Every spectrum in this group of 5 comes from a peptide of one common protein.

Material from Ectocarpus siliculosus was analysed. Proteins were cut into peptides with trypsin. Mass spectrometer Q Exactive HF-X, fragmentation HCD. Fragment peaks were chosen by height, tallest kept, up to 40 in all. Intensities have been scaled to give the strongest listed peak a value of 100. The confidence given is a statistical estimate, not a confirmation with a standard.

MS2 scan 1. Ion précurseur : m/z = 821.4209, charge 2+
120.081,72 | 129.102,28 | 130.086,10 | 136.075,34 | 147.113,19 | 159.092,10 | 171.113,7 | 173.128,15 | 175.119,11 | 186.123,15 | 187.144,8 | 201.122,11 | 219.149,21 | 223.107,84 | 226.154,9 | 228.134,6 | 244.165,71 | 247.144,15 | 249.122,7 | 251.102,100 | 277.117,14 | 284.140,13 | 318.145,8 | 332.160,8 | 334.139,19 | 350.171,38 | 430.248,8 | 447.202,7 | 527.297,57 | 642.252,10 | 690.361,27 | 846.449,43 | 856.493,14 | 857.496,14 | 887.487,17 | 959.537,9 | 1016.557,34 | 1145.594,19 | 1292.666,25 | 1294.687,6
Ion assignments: 147.113 y1, 244.165 y2, 430.248 y3, 527.297 y4, 690.361 y5, 846.449 y7, 959.537 y8, 1016.557 y9, 1145.594 y10, 1292.666 y11, 251.102 b2, 350.171 b3, 129.102 y1-H2O, 130.086 y1-NH3, 226.154 y2-H2O, 332.160 b3-H2O, 223.107 a2, 171.113 int(GI), 219.149 int(VF-CO), 228.134 int(GIG), 247.144 int(VF), 249.122 int(FE-CO), 277.117 int(FE), 284.140 int(PW), 334.139 int(FEG), 447.202 int(YPW), 120.081 imm F, 136.075 imm Y, 159.092 imm W
Hits:
  SYVFEGIGVYPWPK, firm

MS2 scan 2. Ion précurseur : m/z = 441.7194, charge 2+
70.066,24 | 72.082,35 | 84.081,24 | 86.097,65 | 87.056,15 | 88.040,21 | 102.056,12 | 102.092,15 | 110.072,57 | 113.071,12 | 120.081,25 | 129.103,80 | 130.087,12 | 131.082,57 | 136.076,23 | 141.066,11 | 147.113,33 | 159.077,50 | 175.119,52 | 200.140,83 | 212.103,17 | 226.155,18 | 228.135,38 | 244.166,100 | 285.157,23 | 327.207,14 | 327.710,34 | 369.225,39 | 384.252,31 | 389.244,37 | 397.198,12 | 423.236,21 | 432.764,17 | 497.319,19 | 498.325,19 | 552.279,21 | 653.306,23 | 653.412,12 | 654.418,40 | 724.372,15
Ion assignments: 175.119 y1, 423.236 y3, 552.279 y4, 159.077 b2, 397.198 y7-H2O++, 141.066 b2-H2O, 212.103 b3-H2O, 131.082 a2, 102.056 imm E, 120.081 imm F
Hits:
  ASATETFR, firm

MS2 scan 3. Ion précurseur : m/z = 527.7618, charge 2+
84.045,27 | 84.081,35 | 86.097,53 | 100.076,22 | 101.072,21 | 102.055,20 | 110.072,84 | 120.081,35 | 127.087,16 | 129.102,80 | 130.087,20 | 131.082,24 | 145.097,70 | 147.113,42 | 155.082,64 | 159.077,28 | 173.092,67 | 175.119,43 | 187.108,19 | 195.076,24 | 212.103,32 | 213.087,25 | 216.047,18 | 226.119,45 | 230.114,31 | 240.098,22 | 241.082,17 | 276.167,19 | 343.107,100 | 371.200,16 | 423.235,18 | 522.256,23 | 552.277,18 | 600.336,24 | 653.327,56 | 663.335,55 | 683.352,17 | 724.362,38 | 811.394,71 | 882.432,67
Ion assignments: 175.119 y1, 423.235 y3, 552.277 y4, 653.327 y5, 724.362 y6, 811.394 y7, 882.432 y8, 173.092 b2, 155.082 b2-H2O, 226.119 b3-H2O, 145.097 a2, 212.103 int(ASA-H2O), 230.114 int(ASA), 84.045 imm E-H2O, 102.055 imm E, 120.081 imm F
Hits:
  ATASATETFR, firm

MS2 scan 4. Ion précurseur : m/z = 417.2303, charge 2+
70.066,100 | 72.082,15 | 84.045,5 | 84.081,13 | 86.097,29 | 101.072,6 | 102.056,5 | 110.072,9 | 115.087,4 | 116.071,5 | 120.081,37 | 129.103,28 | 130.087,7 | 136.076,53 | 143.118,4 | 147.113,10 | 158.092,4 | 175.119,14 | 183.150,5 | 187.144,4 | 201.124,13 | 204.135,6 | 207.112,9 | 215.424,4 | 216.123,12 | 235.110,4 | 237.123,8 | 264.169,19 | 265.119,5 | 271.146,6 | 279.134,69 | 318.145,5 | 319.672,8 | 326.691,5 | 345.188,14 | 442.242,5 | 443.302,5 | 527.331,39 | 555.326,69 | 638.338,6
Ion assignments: 279.134 y2, 345.188 b3, 442.242 b4, 555.326 b5, 326.691 b6++, 527.331 a5, 70.066 imm P, 86.097 imm L/I, 136.076 imm Y
Hits:
  STRPLPY, good

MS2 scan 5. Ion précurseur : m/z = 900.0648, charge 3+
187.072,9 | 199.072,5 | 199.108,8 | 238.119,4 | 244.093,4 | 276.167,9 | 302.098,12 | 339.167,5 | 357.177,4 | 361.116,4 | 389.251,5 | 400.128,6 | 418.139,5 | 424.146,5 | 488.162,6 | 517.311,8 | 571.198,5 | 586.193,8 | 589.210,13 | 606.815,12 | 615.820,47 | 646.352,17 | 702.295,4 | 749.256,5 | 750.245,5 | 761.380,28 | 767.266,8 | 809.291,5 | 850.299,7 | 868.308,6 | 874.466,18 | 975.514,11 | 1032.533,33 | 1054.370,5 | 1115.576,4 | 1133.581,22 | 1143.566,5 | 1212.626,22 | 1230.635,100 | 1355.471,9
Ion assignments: 276.167 y2, 389.251 y3, 517.311 y4, 646.352 y5, 761.380 y6, 874.466 y7, 975.514 y8, 1032.533 y9, 1133.581 y10, 1230.635 y11, 615.820 y11++, 244.093 b2, 418.139 b3, 767.266 b6, 868.308 b7, 1054.370 b9, 1355.471 b12, 1115.576 y10-H2O, 1212.626 y11-H2O, 606.815 y11-H2O++, 400.128 b3-H2O, 586.193 b5-H2O, 749.256 b6-H2O, 750.245 b6-NH3, 850.299 b7-H2O, 187.072 int(EG), 199.108 int(PT), 302.098 int(GED), 357.177 int(PTGT), 361.116 int(C(+71.04)EG)
Hits:
  ENC(+71.04)EGYTGEGEDLPTGTLDEQITR, good

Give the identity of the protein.
Uncharacterized protein (Esi_0103_0021, D8LCE7).

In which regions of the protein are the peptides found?
STRPLPY (34-40), SYVFEGIGVYPWPK (68-81), ATASATETFR (123-132), ASATETFR (125-132), ENCEGYTGEGEDLPTGTLDEQITR (135-158).

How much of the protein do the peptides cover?
Residues covered: 55; residues in the protein: 430; coverage: 13%.